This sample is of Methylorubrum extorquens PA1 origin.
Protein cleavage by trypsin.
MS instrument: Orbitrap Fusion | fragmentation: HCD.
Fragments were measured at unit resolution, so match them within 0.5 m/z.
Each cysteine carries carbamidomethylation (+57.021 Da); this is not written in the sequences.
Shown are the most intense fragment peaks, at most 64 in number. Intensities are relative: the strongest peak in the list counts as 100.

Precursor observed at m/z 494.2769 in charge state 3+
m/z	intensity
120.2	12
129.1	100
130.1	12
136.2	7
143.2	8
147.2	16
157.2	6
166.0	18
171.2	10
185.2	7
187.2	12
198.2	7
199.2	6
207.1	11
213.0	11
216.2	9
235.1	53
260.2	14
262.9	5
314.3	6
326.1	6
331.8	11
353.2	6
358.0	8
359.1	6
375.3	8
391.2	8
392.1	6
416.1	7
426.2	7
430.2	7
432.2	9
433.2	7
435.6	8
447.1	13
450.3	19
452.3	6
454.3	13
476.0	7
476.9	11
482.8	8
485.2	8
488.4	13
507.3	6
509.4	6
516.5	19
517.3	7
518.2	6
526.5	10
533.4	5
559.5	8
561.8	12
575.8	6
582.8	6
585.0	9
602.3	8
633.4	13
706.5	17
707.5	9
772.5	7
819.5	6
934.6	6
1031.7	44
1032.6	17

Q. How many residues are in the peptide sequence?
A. Number of residues: 13.

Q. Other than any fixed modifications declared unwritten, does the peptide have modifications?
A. No, nothing to report.

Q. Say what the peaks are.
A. y1 147.2, y2 260.2, y4 430.2, y5 559.5, y6 706.5, y7 819.5, y8 934.6, y9 1031.7, y9^2 516.5, y10^2 585.0, y11^2 633.4, b2 216.2, b3^2 157.2, b4 450.3, b6^2 331.8, b9^2 526.5, b10^2 561.8, b10^3 375.3, y1-H2O 129.1, b2-H2O 198.2, b4-H2O 432.2, b11-H2O^2 602.3, parent-H2O^3 488.4, imm(F) 120.2, y6 iso1 707.5, y9 iso1 1032.6

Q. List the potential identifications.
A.
1. SKPHPDIFEAVLK (firm, 99%)

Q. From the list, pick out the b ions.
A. b2, b3, b4, b6, b9 and b10.

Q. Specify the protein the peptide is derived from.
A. HAD family hydrolase (BK022_23540, A0A1S1P0Z0), residues 143 to 155; it is shared, with other genes numbering 2.

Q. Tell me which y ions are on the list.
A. y1, y2, y4, y5, y6, y7, y8, y9, y10 and y11.